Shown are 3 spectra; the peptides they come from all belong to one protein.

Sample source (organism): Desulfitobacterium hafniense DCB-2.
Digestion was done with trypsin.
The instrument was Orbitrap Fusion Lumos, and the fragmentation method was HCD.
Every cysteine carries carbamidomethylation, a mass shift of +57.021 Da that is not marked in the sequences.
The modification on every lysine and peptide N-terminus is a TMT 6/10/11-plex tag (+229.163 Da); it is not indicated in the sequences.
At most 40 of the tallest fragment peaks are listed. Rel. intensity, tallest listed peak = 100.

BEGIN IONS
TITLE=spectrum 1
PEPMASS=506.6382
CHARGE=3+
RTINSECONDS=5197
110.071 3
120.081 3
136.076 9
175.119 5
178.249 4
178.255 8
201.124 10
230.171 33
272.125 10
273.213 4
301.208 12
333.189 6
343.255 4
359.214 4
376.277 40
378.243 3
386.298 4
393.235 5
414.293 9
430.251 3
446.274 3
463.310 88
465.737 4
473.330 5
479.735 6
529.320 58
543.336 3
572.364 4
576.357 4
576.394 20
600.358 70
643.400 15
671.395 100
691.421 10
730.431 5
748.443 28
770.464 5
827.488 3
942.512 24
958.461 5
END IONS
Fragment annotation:
m/z 376.277: y(1) +K
m/z 463.310: y(2) +S
m/z 576.394: y(3) +L
m/z 691.421: y(4) +D
m/z 748.443: y(5) +G
m/z 301.208: b(1) +A
m/z 414.293: b(2) +I
m/z 529.320: b(3) +D
m/z 600.358: b(4) +A
m/z 671.395: b(5) +A
m/z 770.464: b(6) +V
m/z 827.488: b(7) +G
m/z 942.512: b(8) +D
m/z 730.431: y(5)-H2O
m/z 273.213: a(1)
m/z 386.298: a(2)
m/z 572.364: a(4)
m/z 643.400: a(5)
m/z 201.124: int(LS)
m/z 272.125: int(VGD)
m/z 230.171: cleaved tag
Likeliest peptide: AIDAAVGDLSK
Confidence in the match: 99%

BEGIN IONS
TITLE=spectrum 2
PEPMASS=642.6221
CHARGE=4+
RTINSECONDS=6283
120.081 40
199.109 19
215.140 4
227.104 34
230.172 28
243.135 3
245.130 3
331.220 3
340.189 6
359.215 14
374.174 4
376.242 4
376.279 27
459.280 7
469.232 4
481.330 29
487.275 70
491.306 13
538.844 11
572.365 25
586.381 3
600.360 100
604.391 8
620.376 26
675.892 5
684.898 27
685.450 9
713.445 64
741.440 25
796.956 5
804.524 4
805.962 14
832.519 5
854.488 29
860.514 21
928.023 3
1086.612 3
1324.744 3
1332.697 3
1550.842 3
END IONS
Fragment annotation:
m/z 376.279: y(1) +K
m/z 491.306: y(2) +D
m/z 604.391: y(3) +I
m/z 481.330: y(4) 2+ +K
m/z 538.844: y(5) 2+ +D
m/z 620.376: y(6) 2+ +Y
m/z 684.898: y(7) 2+ +E
m/z 741.440: y(8) 2+ +I
m/z 805.962: y(9) 2+ +E
m/z 854.488: y(10) 2+ +P
m/z 928.023: y(11) 2+ +F
m/z 359.215: b(1) +E
m/z 487.275: b(2) +Q
m/z 600.360: b(3) +L
m/z 713.445: b(4) +I
m/z 860.514: b(5) +F
m/z 1086.612: b(7) +PE
m/z 586.381: y(3)-H2O
m/z 675.892: y(7)-H2O 2+
m/z 796.956: y(9)-H2O 2+
m/z 331.220: a(1)
m/z 459.280: a(2)
m/z 572.365: a(3)
m/z 685.450: a(4)
m/z 832.519: a(5)
m/z 199.109: int(PE-CO)
m/z 215.140: int(EI-CO)
m/z 227.104: int(PE)
m/z 243.135: int(EI)
m/z 245.130: int(FP)
m/z 340.189: int(PEI)
m/z 374.174: int(FPE)
m/z 469.232: int(PEIE)
m/z 120.081: imm F
m/z 230.172: cleaved tag
Likeliest peptide: EQLIFPEIEYDKIDK
Confidence in the match: 99%

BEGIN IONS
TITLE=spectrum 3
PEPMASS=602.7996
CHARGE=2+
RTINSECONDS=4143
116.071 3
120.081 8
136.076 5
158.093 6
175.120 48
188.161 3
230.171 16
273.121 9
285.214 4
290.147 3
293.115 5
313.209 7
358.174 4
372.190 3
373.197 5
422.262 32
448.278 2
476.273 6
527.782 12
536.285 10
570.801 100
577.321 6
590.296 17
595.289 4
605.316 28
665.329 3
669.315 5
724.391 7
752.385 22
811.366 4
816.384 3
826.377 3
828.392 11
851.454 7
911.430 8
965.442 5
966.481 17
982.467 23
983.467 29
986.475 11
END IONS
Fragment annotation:
m/z 175.120: y(1) +R
m/z 290.147: y(2) +D
m/z 536.285: y(4) +FV
m/z 665.329: y(5) +E
m/z 828.392: y(6) +Y
m/z 669.315: b(3) +M[+15.9949]YE
m/z 816.384: b(4) +F
m/z 158.093: y(1)-NH3
m/z 273.121: y(2)-NH3
m/z 372.190: y(3)-NH3
m/z 811.366: y(6)-NH3
m/z 476.273: b(2)-CH4SO
m/z 605.316: b(3)-CH4SO
m/z 752.385: b(4)-CH4SO
m/z 851.454: b(5)-CH4SO
m/z 966.481: b(6)-CH4SO
m/z 570.801: precursor-CH4SO 2+
m/z 120.081: imm F
m/z 136.076: imm Y
m/z 230.171: cleaved tag
Likeliest peptide: M[+15.9949]YEFVDR
Confidence in the match: 99%

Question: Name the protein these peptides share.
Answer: Large ribosomal subunit protein uL5 (rplE, B8G1X8).

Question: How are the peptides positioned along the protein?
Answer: AIDAAVGDLSK (49-59), MYEFVDR (96-102), EQLIFPEIEYDKIDK (134-148).

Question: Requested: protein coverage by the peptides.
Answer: The coverage comes to 33 of 179 residues, or 18%.